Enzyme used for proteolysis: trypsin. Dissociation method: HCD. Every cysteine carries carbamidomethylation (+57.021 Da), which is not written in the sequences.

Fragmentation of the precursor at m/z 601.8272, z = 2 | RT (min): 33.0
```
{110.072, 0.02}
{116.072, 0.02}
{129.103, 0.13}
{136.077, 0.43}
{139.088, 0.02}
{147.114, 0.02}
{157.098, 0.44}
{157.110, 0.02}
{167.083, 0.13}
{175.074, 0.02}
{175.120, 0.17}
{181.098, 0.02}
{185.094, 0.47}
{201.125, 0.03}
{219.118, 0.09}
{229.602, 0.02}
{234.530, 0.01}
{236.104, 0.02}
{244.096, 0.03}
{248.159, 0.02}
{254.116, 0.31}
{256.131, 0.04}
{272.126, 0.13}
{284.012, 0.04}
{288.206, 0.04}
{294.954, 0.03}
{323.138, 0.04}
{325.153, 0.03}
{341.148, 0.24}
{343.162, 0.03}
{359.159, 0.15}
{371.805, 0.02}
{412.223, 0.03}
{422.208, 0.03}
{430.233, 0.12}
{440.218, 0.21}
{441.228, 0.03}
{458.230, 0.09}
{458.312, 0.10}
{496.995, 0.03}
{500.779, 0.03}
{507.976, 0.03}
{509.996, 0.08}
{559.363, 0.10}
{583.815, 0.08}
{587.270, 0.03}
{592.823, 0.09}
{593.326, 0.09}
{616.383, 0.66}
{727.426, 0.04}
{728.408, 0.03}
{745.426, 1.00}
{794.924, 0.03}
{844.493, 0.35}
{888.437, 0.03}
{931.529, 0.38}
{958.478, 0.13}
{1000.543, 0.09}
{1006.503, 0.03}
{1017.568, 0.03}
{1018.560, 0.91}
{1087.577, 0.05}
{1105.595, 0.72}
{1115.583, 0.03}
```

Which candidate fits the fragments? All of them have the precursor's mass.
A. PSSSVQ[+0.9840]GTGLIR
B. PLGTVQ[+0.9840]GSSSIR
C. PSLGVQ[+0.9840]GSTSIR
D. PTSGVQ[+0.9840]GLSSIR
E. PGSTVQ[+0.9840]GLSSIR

A
Matching b and y ions: 15 for A, 3 for B, 5 for C, 4 for D and 4 for E.

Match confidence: 99%
Explained peaks: a2 = 157.098 | y1-H2O = 157.110 | b2-H2O = 167.083 | internal SS = 175.074 | y1 = 175.120 | b2 = 185.094 | b3-H2O = 254.116 | b3 = 272.126 | y2 = 288.206 | b4-H2O = 341.148 | b4 = 359.159 | a5 = 430.233 | b5-H2O = 440.218 | b5 = 458.230 | y4 = 458.312 | y10-H2O 2+ = 500.779 | y5 = 559.363 | b6 = 587.270 | precursor-H2O 2+ = 592.823 | precursor-H2O 2+ isotope = 593.326 | y6 = 616.383 | y7 = 745.426 | y8 = 844.493 | y9 = 931.529 | y10-H2O = 1000.543 | y10 = 1018.560 | y11-H2O = 1087.577 | y11 = 1105.595